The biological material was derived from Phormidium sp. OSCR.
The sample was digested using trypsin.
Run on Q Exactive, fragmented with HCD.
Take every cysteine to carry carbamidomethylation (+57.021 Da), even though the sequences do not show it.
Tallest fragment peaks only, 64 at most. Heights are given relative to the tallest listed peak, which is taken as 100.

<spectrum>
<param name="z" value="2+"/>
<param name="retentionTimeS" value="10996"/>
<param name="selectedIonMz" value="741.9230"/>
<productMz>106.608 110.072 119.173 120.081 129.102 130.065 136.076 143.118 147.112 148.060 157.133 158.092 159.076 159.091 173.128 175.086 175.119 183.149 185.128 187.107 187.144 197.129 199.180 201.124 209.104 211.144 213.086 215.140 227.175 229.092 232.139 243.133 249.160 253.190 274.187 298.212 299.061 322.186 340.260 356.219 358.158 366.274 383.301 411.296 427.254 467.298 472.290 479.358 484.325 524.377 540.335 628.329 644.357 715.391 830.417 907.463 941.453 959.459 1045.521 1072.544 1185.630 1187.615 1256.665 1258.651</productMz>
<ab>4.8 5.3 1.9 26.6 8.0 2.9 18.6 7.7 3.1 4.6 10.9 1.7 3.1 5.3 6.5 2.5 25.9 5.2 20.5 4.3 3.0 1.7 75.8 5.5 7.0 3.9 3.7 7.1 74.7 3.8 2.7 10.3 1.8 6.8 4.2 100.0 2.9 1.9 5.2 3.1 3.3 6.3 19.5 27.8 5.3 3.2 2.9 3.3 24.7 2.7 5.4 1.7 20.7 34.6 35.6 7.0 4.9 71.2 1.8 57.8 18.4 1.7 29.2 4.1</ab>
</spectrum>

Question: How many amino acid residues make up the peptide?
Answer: Number of residues: 13.

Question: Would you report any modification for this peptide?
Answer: No, none to report.

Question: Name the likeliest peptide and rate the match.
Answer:
- LIALLEDACPLVR (0.99)

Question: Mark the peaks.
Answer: 175.119 is y1, 274.187 is y2, 484.325 is y4, 644.357 is y5, 715.391 is y6, 830.417 is y7, 959.459 is y8, 1072.544 is y9, 1185.630 is y10, 1256.665 is y11, 227.175 is b2, 298.212 is b3, 411.296 is b4, 524.377 is b5, 158.092 is y1-NH3, 467.298 is y4-NH3, 941.453 is y8-H2O, 199.180 is a2, 383.301 is a4, 157.133 is internal IA-CO, 183.149 is internal PL-CO, 185.128 is internal IA, 211.144 is internal PL, 215.140 is internal LE-CO, 243.133 is internal LE, 356.219 is internal LLE, 358.158 is internal LED, 427.254 is internal ALLE

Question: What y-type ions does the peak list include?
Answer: y1, y2, y4, y5, y6, y7, y8, y9, y10 and y11.

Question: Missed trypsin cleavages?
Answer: No missed cleavages.